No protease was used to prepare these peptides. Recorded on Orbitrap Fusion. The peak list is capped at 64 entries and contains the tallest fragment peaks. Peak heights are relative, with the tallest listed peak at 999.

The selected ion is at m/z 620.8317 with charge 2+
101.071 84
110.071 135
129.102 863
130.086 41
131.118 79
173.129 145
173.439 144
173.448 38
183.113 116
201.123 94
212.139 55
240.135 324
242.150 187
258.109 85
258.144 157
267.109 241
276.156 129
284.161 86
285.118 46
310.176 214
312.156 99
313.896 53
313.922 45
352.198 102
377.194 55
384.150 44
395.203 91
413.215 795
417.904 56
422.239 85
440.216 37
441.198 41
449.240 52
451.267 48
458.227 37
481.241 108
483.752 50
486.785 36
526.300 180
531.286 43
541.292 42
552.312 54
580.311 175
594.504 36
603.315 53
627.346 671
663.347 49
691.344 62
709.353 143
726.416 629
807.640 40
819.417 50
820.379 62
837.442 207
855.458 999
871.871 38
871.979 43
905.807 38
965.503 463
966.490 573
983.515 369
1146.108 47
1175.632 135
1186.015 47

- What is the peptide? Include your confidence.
  GSLQEVTIHEK (confidence 99%)

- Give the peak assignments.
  [(276.156, "y2"), (413.215, "y3"), (526.300, "y4"), (627.346, "y5"), (726.416, "y6"), (855.458, "y7"), (983.515, "y8"), (258.144, "b3"), (965.503, "b9"), (129.102, "y1-H2O"), (130.086, "y1-NH3"), (395.203, "y3-H2O"), (837.442, "y7-H2O"), (966.490, "y8-NH3"), (483.752, "y8-NH3++"), (240.135, "b3-H2O"), (173.129, "SL-CO internal"), (183.113, "SL-H2O internal"), (201.123, "SL internal"), (242.150, "LQ internal"), (258.109, "QE internal"), (267.109, "HE internal"), (352.198, "TIH internal"), (451.267, "VTIH internal"), (458.227, "SLQE internal"), (481.241, "TIHE internal"), (101.071, "Q immonium"), (110.071, "H immonium")]

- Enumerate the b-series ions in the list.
  b3 and b9.

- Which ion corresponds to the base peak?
  The signal at m/z 855.458 corresponds to y7, namely the last 7 residues (EVTIHEK), charge 1+.

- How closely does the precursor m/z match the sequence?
  Computed m/z 620.8302, giving +2.4 ppm error.

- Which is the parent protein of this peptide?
  Anaphase-promoting complex subunit 1 (ANAPC1, Q9H1A4), residues 59 to 69.